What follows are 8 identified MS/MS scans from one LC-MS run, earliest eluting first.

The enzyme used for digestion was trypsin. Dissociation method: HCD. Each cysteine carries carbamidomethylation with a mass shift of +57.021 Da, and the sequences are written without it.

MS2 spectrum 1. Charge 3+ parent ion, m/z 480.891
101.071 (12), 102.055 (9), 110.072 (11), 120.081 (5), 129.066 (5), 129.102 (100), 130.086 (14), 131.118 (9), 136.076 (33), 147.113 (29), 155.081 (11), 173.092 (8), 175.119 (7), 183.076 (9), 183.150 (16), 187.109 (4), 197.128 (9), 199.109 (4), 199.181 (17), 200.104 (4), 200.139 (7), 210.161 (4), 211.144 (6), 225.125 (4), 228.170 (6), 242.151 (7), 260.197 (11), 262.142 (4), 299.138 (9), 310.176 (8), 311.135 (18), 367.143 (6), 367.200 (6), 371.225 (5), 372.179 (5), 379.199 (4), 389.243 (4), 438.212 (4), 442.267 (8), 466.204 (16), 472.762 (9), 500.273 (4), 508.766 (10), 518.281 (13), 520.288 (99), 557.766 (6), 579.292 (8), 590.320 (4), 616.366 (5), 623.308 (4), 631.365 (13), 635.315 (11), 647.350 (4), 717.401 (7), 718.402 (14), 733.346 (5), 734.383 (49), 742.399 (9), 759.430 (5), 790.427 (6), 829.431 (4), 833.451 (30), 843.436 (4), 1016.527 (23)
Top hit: HNDVIENVEEDK
Match confidence: very likely, 90%
Not ruled out: none
Intensity explained: 26%; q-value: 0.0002; Order not fixed by the main ion series: H1-D3, N7-E10
Interpreted peaks:
101.071 12 ?
102.055 9 immonium E
110.072 11 immonium H
120.081 5 ?
129.066 5 ?
129.102 100 y1-H2O
130.086 14 y1-NH3
131.118 9 ?
136.076 33 ?
147.113 29 y1
155.081 11 ?
173.092 8 ?
175.119 7 ?
183.076 9 ?
183.150 16 ?
187.109 4 ?
197.128 9 ?
199.109 4 ?
199.181 17 ?
200.104 4 ?
200.139 7 ?
210.161 4 ?
211.144 6 ?
225.125 4 ?
228.170 6 ?
242.151 7 ?
260.197 11 ?
262.142 4 y2
299.138 9 ?
310.176 8 ?
311.135 18 ?
367.143 6 b3
367.200 6 ?
371.225 5 ?
372.179 5 ?
379.199 4 ?
389.243 4 ?
438.212 4 a4
442.267 8 ?
466.204 16 b4
472.762 9 ?
500.273 4 ?
508.766 10 ?
518.281 13 ?
520.288 99 ?
557.766 6 ?
579.292 8 b5
590.320 4 ?
616.366 5 ?
623.308 4 ?
631.365 13 ?
635.315 11 ?
647.350 4 ?
717.401 7 ?
718.402 14 ?
733.346 5 y6
734.383 49 ?
742.399 9 ?
759.430 5 ?
790.427 6 ?
829.431 4 ?
833.451 30 ?
843.436 4 ?
1016.527 23 ?

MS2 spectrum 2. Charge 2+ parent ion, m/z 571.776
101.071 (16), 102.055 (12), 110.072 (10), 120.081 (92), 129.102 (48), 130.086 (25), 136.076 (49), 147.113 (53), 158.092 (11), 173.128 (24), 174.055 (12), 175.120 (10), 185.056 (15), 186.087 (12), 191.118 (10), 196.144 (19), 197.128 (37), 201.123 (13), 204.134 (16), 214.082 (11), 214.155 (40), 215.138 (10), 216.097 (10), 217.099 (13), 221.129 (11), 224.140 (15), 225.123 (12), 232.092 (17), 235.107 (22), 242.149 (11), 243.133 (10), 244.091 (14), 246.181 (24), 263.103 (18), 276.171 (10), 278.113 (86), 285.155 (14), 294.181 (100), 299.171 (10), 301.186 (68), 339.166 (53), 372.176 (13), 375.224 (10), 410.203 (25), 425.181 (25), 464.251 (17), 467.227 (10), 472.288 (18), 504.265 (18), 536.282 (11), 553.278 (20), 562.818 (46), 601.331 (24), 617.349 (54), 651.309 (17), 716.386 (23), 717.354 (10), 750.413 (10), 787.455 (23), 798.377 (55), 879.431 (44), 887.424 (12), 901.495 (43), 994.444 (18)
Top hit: SGSIFDQNFK
Match confidence: near certain, 99%
Not ruled out: none
Intensity explained: 28%; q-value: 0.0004; Order not fixed by the main ion series: S1-S3, Q7-N8
Interpreted peaks:
101.071 16 immonium Q
102.055 12 ?
110.072 10 ?
120.081 92 immonium F
129.102 48 y1-H2O
130.086 25 y1-NH3
136.076 49 ?
147.113 53 y1
158.092 11 ?
173.128 24 ?
174.055 12 ?
175.120 10 ?
185.056 15 ?
186.087 12 ?
191.118 10 ?
196.144 19 ?
197.128 37 ?
201.123 13 ?
204.134 16 ?
214.082 11 b3-H2O
214.155 40 ?
215.138 10 ?
216.097 10 ?
217.099 13 ?
221.129 11 ?
224.140 15 ?
225.123 12 ?
232.092 17 b3
235.107 22 ?
242.149 11 ?
243.133 10 ?
244.091 14 ?
246.181 24 ?
263.103 18 ?
276.171 10 y2-H2O
278.113 86 ?
285.155 14 ?
294.181 100 y2
299.171 10 ?
301.186 68 ?
339.166 53 ?
372.176 13 ?
375.224 10 ?
410.203 25 ?
425.181 25 ?
464.251 17 ?
467.227 10 ?
472.288 18 ?
504.265 18 ?
536.282 11 y4
553.278 20 ?
562.818 46 ?
601.331 24 ?
617.349 54 ?
651.309 17 y5
716.386 23 ?
717.354 10 ?
750.413 10 ?
787.455 23 ?
798.377 55 y6
879.431 44 ?
887.424 12 ?
901.495 43 ?
994.444 18 ?

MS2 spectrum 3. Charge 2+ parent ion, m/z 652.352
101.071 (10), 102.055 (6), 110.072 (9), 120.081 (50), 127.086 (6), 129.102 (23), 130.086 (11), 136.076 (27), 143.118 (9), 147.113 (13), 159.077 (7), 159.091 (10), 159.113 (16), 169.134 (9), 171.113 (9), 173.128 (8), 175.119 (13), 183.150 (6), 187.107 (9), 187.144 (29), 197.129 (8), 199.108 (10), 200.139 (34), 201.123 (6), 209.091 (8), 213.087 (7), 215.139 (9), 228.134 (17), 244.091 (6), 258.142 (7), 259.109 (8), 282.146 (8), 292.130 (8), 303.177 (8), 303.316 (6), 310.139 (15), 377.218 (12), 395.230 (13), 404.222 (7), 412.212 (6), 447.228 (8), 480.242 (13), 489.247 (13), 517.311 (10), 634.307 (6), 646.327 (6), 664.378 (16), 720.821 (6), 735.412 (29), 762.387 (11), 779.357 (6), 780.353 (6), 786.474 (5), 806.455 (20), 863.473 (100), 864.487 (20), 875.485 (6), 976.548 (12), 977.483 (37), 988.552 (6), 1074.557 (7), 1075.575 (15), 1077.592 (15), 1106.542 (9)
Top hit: EPTIGAAFLTQR
Match confidence: near certain, 99%
Not ruled out: none
Intensity explained: 39%; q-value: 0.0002; Order not fixed by the main ion series: E1-P2
Interpreted peaks:
101.071 10 immonium Q
102.055 6 a1
110.072 9 ?
120.081 50 immonium F
127.086 6 ?
129.102 23 ?
130.086 11 ?
136.076 27 ?
143.118 9 ?
147.113 13 ?
159.077 7 ?
159.091 10 ?
159.113 16 ?
169.134 9 ?
171.113 9 ?
173.128 8 ?
175.119 13 y1
183.150 6 ?
187.107 9 ?
187.144 29 ?
197.129 8 ?
199.108 10 a2
200.139 34 ?
201.123 6 ?
209.091 8 b2-H2O
213.087 7 ?
215.139 9 ?
228.134 17 ?
244.091 6 ?
258.142 7 ?
259.109 8 ?
282.146 8 ?
292.130 8 ?
303.177 8 y2
303.316 6 ?
310.139 15 b3-H2O
377.218 12 ?
395.230 13 ?
404.222 7 y3
412.212 6 ?
447.228 8 ?
480.242 13 b5-H2O
489.247 13 ?
517.311 10 y4
634.307 6 ?
646.327 6 ?
664.378 16 y5
720.821 6 ?
735.412 29 y6
762.387 11 ?
779.357 6 ?
780.353 6 ?
786.474 5 ?
806.455 20 y7
863.473 100 y8
864.487 20 ?
875.485 6 ?
976.548 12 y9
977.483 37 ?
988.552 6 ?
1074.557 7 ?
1075.575 15 ?
1077.592 15 y10
1106.542 9 ?

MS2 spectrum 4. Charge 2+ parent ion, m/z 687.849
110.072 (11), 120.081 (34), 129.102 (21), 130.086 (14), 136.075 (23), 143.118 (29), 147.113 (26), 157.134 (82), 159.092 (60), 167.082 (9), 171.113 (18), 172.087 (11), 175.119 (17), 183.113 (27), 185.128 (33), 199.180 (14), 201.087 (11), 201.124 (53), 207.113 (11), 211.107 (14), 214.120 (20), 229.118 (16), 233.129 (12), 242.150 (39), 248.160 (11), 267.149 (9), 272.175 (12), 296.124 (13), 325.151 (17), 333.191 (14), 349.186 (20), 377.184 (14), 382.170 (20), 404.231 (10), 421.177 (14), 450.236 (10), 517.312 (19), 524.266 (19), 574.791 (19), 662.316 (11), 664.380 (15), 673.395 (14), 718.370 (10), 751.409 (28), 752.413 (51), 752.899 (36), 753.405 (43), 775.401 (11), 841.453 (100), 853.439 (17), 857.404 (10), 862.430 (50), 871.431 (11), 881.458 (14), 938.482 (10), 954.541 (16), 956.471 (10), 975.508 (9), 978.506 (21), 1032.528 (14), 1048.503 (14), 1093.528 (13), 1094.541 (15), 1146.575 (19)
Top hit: EVNGLSLEEAWK
Match confidence: near certain, 99%
Not ruled out: none
Intensity explained: 27%; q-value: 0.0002; Order not fixed by the main ion series: E1-V2
Interpreted peaks:
110.072 11 ?
120.081 34 ?
129.102 21 y1-H2O
130.086 14 y1-NH3
136.075 23 ?
143.118 29 ?
147.113 26 y1
157.134 82 ?
159.092 60 immonium W
167.082 9 ?
171.113 18 ?
172.087 11 ?
175.119 17 ?
183.113 27 ?
185.128 33 ?
199.180 14 ?
201.087 11 ?
201.124 53 a2
207.113 11 ?
211.107 14 b2-H2O
214.120 20 ?
229.118 16 b2
233.129 12 ?
242.150 39 ?
248.160 11 ?
267.149 9 ?
272.175 12 ?
296.124 13 ?
325.151 17 b3-H2O
333.191 14 y2
349.186 20 ?
377.184 14 ?
382.170 20 b4-H2O
404.231 10 y3
421.177 14 ?
450.236 10 ?
517.312 19 ?
524.266 19 ?
574.791 19 ?
662.316 11 y5
664.380 15 ?
673.395 14 ?
718.370 10 ?
751.409 28 ?
752.413 51 ?
752.899 36 ?
753.405 43 ?
775.401 11 y6
841.453 100 ?
853.439 17 ?
857.404 10 ?
862.430 50 y7
871.431 11 ?
881.458 14 ?
938.482 10 ?
954.541 16 ?
956.471 10 ?
975.508 9 y8
978.506 21 ?
1032.528 14 y9
1048.503 14 ?
1093.528 13 ?
1094.541 15 ?
1146.575 19 y10

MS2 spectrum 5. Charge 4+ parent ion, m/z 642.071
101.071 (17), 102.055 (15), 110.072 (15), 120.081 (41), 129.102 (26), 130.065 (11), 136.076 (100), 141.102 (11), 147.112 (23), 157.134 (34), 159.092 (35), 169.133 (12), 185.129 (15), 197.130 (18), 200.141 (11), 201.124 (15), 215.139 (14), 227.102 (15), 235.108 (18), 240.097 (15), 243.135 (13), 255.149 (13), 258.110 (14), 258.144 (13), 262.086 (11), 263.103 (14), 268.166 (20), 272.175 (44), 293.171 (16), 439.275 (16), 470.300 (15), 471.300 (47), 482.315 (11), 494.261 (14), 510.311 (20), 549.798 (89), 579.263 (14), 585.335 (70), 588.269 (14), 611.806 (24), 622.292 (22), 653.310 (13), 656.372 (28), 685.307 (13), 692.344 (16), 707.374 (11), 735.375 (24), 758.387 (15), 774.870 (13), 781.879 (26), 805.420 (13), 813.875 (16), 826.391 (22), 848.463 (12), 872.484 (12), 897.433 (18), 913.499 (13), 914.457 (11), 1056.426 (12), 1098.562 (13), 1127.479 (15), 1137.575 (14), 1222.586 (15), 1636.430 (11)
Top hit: TCNVLVAIEQQSPDIAQGVHEEK
Match confidence: very likely, 90%
Not ruled out: none
Intensity explained: 19%; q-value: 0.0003; Order not fixed by the main ion series: T1-C2, N3-L5, V6-A7, I8-S12, P13-I15, Q17-E22
Interpreted peaks:
101.071 17 immonium Q
102.055 15 immonium E
110.072 15 immonium H
120.081 41 ?
129.102 26 y1-H2O
130.065 11 y2-NH3 2+
136.076 100 ?
141.102 11 ?
147.112 23 y1
157.134 34 ?
159.092 35 ?
169.133 12 ?
185.129 15 ?
197.130 18 ?
200.141 11 ?
201.124 15 ?
215.139 14 ?
227.102 15 ?
235.108 18 ?
240.097 15 ?
243.135 13 ?
255.149 13 ?
258.110 14 ?
258.144 13 y2-H2O
262.086 11 b2
263.103 14 ?
268.166 20 ?
272.175 44 ?
293.171 16 ?
439.275 16 ?
470.300 15 ?
471.300 47 ?
482.315 11 ?
494.261 14 ?
510.311 20 ?
549.798 89 ?
579.263 14 ?
585.335 70 ?
588.269 14 b5
611.806 24 y11 2+
622.292 22 ?
653.310 13 ?
656.372 28 ?
685.307 13 ?
692.344 16 ?
707.374 11 ?
735.375 24 ?
758.387 15 b7
774.870 13 y14-NH3 2+
781.879 26 ?
805.420 13 ?
813.875 16 ?
826.391 22 y7
848.463 12 ?
872.484 12 ?
897.433 18 y8
913.499 13 ?
914.457 11 ?
1056.426 12 ?
1098.562 13 ?
1127.479 15 ?
1137.575 14 ?
1222.586 15 y11
1636.430 11 ?

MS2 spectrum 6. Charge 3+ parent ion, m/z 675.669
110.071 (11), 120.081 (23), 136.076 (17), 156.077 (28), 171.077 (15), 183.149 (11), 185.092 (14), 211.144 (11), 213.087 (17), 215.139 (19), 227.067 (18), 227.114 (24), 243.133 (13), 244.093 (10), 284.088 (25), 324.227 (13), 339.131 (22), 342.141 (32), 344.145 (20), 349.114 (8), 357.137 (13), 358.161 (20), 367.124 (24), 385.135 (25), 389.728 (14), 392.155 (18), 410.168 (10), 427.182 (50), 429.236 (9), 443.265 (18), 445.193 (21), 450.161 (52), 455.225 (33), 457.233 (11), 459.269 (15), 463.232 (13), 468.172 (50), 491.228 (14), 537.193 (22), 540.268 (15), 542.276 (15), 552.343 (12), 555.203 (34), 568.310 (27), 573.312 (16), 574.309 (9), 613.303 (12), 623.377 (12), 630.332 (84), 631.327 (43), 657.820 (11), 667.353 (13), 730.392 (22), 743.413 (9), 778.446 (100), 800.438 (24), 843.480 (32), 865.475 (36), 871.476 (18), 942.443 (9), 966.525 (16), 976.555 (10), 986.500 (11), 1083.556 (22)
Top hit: LEDVLDQEPDAGLGNGGLGR
Match confidence: near certain, 99%
Not ruled out: none
Intensity explained: 24%; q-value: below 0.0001; Order not fixed by the main ion series: L1-E2, L5-E8, G16-R20
Interpreted peaks:
110.071 11 ?
120.081 23 ?
136.076 17 ?
156.077 28 ?
171.077 15 ?
183.149 11 ?
185.092 14 ?
211.144 11 ?
213.087 17 ?
215.139 19 a2
227.067 18 ?
227.114 24 ?
243.133 13 b2
244.093 10 int. DAG
284.088 25 ?
324.227 13 ?
339.131 22 ?
342.141 32 ?
344.145 20 int. EDV
349.114 8 ?
357.137 13 ?
358.161 20 b3
367.124 24 ?
385.135 25 ?
389.728 14 ?
392.155 18 ?
410.168 10 ?
427.182 50 ?
429.236 9 a4
443.265 18 ?
445.193 21 ?
450.161 52 ?
455.225 33 ?
457.233 11 b4
459.269 15 y5
463.232 13 ?
468.172 50 ?
491.228 14 ?
537.193 22 ?
540.268 15 ?
542.276 15 y12 2+
552.343 12 ?
555.203 34 ?
568.310 27 ?
573.312 16 y6
574.309 9 ?
613.303 12 y7-NH3
623.377 12 ?
630.332 84 y7
631.327 43 ?
657.820 11 ?
667.353 13 ?
730.392 22 ?
743.413 9 y8
778.446 100 ?
800.438 24 y9
843.480 32 ?
865.475 36 ?
871.476 18 y10
942.443 9 b8
966.525 16 ?
976.555 10 ?
986.500 11 y11
1083.556 22 y12

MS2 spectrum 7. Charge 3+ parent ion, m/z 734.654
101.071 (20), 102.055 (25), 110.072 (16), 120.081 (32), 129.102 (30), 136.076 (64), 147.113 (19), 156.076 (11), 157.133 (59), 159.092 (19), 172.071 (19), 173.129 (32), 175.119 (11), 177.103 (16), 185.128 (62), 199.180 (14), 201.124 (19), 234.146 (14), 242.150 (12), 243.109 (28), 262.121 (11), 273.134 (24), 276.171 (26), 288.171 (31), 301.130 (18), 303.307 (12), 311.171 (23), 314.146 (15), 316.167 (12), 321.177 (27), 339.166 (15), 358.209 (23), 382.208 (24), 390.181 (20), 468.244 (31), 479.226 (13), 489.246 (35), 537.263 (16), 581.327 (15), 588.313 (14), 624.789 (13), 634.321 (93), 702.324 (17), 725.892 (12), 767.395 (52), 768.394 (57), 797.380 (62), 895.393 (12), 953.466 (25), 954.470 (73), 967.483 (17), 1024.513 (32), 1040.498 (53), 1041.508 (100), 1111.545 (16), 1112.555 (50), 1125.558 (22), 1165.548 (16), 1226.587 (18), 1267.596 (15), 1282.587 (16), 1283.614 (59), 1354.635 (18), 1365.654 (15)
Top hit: NWDSGCVEETGAVYPFGADK
Match confidence: very likely, 90%
Not ruled out: none
Intensity explained: 26%; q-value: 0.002; Order not fixed by the main ion series: N1-W2, D3-E9, A12-V13, F16-D19
Interpreted peaks:
101.071 20 ?
102.055 25 immonium E
110.072 16 ?
120.081 32 immonium F
129.102 30 y1-H2O
136.076 64 immonium Y
147.113 19 y1
156.076 11 ?
157.133 59 ?
159.092 19 immonium W
172.071 19 ?
173.129 32 ?
175.119 11 ?
177.103 16 ?
185.128 62 ?
199.180 14 ?
201.124 19 ?
234.146 14 ?
242.150 12 ?
243.109 28 ?
262.121 11 ?
273.134 24 a2
276.171 26 ?
288.171 31 ?
301.130 18 b2
303.307 12 ?
311.171 23 ?
314.146 15 ?
316.167 12 ?
321.177 27 ?
339.166 15 ?
358.209 23 ?
382.208 24 ?
390.181 20 ?
468.244 31 ?
479.226 13 ?
489.246 35 ?
537.263 16 y5
581.327 15 ?
588.313 14 ?
624.789 13 ?
634.321 93 y6
702.324 17 ?
725.892 12 ?
767.395 52 ?
768.394 57 ?
797.380 62 y7
895.393 12 ?
953.466 25 ?
954.470 73 ?
967.483 17 y9
1024.513 32 y10
1040.498 53 ?
1041.508 100 ?
1111.545 16 ?
1112.555 50 ?
1125.558 22 y11
1165.548 16 ?
1226.587 18 ?
1267.596 15 ?
1282.587 16 ?
1283.614 59 ?
1354.635 18 ?
1365.654 15 ?

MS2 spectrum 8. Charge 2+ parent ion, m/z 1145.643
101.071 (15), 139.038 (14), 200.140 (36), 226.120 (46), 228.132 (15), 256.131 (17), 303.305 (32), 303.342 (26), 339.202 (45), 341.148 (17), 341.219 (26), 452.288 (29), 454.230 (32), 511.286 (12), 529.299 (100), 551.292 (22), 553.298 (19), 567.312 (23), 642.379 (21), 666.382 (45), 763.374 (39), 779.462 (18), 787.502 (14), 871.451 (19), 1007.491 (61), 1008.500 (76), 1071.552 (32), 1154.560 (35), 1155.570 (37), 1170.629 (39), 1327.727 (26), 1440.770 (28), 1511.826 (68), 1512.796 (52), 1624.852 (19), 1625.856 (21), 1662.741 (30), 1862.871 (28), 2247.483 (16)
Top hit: LVDPQLIANGVVSLDNLPGVEK
Match confidence: very likely, 90%
Not ruled out: none
Intensity explained: 43%; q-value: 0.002; Order not fixed by the main ion series: L1-Q5, N9-V11, S13-L14, D15-N16, P18-K22
Interpreted peaks:
101.071 15 immonium Q
139.038 14 ?
200.140 36 ?
226.120 46 ?
228.132 15 ?
256.131 17 ?
303.305 32 ?
303.342 26 ?
339.202 45 int. PQL
341.148 17 int. DPQ
341.219 26 ?
452.288 29 int. PQLI
454.230 32 int. DPQL
511.286 12 y5-H2O
529.299 100 y5
551.292 22 ?
553.298 19 b5
567.312 23 ?
642.379 21 y6
666.382 45 b6
763.374 39 ?
779.462 18 b7
787.502 14 ?
871.451 19 y8
1007.491 61 ?
1008.500 76 ?
1071.552 32 y10
1154.560 35 ?
1155.570 37 ?
1170.629 39 y11
1327.727 26 ?
1440.770 28 y14
1511.826 68 y15
1512.796 52 ?
1624.852 19 ?
1625.856 21 ?
1662.741 30 ?
1862.871 28 ?
2247.483 16 ?